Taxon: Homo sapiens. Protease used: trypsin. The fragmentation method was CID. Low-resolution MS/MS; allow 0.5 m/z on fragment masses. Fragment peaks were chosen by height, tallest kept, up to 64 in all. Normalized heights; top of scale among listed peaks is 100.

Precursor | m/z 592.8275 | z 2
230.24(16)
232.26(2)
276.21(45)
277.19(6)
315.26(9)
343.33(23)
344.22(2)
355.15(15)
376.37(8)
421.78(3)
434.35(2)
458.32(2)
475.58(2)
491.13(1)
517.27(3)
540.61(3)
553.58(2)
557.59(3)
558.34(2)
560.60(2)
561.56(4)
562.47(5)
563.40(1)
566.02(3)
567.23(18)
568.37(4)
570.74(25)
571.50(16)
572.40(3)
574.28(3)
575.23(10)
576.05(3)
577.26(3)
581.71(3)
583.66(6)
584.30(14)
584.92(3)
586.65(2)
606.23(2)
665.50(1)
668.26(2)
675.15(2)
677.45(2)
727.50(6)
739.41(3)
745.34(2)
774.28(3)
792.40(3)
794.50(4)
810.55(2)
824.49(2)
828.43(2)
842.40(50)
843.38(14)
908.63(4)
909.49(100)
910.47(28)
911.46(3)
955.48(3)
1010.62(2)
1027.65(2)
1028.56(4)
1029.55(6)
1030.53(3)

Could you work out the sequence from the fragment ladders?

The precursor m/z of 592.8275 at charge 2+ translates to a neutral mass of 1183.640 Da.

Take a proton (1.007) as the start and read the b series from the N-terminus:
b1 343.33: +342.32 = L/I with the terminal +229.16
b 665.50: +322.17 = residues not identified by this step
b 794.50: +129.00 = E
b 909.49: +114.99 = D
b 1010.62: +101.13 = T
From the last b ion up to MH+ less water: 156.02 = R

The steps fix (tmt)-L[322.17 Da]EDTR, where a mass stands for residues that they leave open. Read L as L or I.

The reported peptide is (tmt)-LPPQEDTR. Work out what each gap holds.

322.17 Da is PPQ, whose residues add up to 322.164.
Total: 1183.640 Da calculated, 1183.640 Da from the precursor.

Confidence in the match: 98%
Peak identities: 276.21: y2 | 315.26: a1 | 343.33: b1 | 421.78: y7++ | 665.50: b4 | 794.50: b5 | 842.40: y7 | 843.38: y7 iso1 | 909.49: b6 | 910.47: b6 iso1 | 1010.62: b7